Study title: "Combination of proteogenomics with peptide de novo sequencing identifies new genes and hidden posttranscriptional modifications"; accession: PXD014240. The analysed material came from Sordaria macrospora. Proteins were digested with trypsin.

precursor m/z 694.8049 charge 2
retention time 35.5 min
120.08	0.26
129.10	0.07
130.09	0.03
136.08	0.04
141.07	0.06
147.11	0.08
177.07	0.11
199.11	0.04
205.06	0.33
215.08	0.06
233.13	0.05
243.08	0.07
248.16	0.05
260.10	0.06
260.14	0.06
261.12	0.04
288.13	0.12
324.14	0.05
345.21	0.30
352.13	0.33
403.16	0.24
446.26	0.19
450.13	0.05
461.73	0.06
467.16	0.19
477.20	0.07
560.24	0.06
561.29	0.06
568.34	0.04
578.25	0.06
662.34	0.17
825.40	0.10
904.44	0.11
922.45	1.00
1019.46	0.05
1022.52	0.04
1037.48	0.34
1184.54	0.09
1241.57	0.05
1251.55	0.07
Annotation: imm F = 120.08, y1-H2O = 129.10, y1-NH3 = 130.09, imm Y = 136.08, b2-CH4SO = 141.07, y1 = 147.11, a2 = 177.07, internal TP = 199.11, b2 = 205.06, internal PY-CO = 233.13, y2 = 248.16, internal PY = 261.12, b3-CH4SO = 288.13, a3 = 324.14, y3 = 345.21, b3 = 352.13, b4-CH4SO = 403.16, y4 = 446.26, y8++ = 461.73, b4 = 467.16, internal DPYT = 477.20, y5 = 561.29, internal PYTDT = 578.25, y6 = 662.34, y7 = 825.40, y8-H2O = 904.44, y8 = 922.45, y9-H2O = 1019.46, y9 = 1037.48, y10 = 1184.54, y11 = 1241.57
Possible peptides:
1) M(ox)GFDPYTDTPTK: 99%
Molecular formula: C61H89N13O22S | Monoisotopic mass: 1387.5966 Da | Precursor error: -1.0 ppm | Matched intensity: 90% | Cleavages seen: 11 of 11 | Observed mass: 1387.595 Da